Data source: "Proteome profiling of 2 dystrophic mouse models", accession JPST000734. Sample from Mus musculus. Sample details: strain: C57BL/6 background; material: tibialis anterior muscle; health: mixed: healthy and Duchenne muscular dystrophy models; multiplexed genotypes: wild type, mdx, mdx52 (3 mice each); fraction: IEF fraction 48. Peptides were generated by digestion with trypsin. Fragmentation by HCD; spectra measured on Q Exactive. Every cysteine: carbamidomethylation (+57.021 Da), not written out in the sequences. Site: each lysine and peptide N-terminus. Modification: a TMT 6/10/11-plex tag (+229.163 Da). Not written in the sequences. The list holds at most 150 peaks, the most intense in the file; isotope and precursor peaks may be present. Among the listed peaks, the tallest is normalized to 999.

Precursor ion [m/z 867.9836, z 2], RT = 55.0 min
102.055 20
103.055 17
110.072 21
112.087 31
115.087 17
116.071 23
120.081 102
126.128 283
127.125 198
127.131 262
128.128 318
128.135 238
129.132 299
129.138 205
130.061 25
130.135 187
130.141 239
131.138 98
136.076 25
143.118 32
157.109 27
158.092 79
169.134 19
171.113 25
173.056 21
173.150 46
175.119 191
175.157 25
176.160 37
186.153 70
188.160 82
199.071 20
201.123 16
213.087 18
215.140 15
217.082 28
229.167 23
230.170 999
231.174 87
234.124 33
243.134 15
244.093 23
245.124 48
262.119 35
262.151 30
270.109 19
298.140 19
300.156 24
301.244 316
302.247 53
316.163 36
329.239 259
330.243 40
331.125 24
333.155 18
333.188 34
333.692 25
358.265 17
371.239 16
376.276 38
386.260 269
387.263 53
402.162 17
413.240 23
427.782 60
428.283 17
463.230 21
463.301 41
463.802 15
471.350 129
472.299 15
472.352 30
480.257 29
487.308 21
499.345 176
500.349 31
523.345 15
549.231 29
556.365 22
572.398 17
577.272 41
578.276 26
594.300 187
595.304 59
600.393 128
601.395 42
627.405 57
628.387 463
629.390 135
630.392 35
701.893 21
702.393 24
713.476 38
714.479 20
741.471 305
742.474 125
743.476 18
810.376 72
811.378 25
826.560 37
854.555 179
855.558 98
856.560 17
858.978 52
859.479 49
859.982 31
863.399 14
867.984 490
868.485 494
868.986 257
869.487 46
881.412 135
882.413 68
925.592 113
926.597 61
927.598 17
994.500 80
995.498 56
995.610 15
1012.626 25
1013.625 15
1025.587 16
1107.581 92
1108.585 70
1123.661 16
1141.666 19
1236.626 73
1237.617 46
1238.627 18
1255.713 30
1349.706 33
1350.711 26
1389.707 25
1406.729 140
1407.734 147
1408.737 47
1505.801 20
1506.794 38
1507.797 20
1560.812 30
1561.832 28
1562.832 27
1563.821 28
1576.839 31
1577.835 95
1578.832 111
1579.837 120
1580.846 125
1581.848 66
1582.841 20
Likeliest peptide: VGLELIASENFASR (high)
Calculated mass: 1733.9515 Da
Precursor mass error: +0.7 ppm
Backbone bonds with an ion: 13 of 13
Protein match: Serine hydroxymethyltransferase, cytosolic (Shmt1, P50431)
Location: 40-53
Residues whose order the peaks leave open: none
Interpreted peaks:
102.055	imm(E)
112.087	imm(R-NH3)
120.081	imm(F)
126.128	tag reporter
127.125	tag reporter
127.131	tag reporter
128.128	tag reporter
128.135	tag reporter
129.132	tag reporter
129.138	tag reporter
130.135	tag reporter
130.141	tag reporter
131.138	tag reporter
143.118	int GL-CO
157.109	y1-H2O
158.092	y1-NH3
171.113	int GL
175.119	y1
199.071	int SE-H2O
215.140	int LE-CO
217.082	int SE
230.170	whole tag
231.174	whole tag M+1
234.124	int NF-CO
243.134	int LE
244.093	int EN
245.124	y2-NH3
262.119	int NF
262.151	y2
300.156	int GLE
301.244	a1
302.247	a1 M+1
316.163	y3-NH3
329.239	b1
330.243	b1 M+1
331.125	int SEN
333.155	int NFA
333.188	y3
358.265	a2
386.260	b2
387.263	b2 M+1
402.162	int ASEN
413.240	int GLEL
463.230	y4-NH3
471.350	a3
472.352	a3 M+1
480.257	y4
499.345	b3
500.349	b3 M+1
577.272	y5-NH3
578.276	y5-NH3 M+1
594.300	y5
595.304	y5 M+1
600.393	a4
601.395	a4 M+1
628.387	b4
629.390	b4 M+1
630.392	b4 M+2
713.476	a5
714.479	a5 M+1
741.471	b5
742.474	b5 M+1
743.476	b5 M+2
810.376	y7
811.378	y7 M+1
826.560	a6
854.555	b6
855.558	b6 M+1
856.560	b6 M+2
858.978	precursor-H2O²⁺
859.479	precursor-H2O²⁺ M+1
859.982	precursor-H2O²⁺ M+2
863.399	y8-H2O
867.984	precursor²⁺
868.485	precursor²⁺ M+1
868.986	precursor²⁺ M+2
869.487	precursor²⁺ M+3
881.412	y8
882.413	y8 M+1
925.592	b7
926.597	b7 M+1
927.598	b7 M+2
994.500	y9
995.498	y9 M+1
1012.626	b8
1013.625	b8 M+1
1107.581	y10
1108.585	y10 M+1
1123.661	b9-H2O
1141.666	b9
1236.626	y11
1255.713	b10
1349.706	y12
1350.711	y12 M+1
1389.707	y13-NH3
1406.729	y13
1407.734	y13 M+1
1408.737	y13 M+2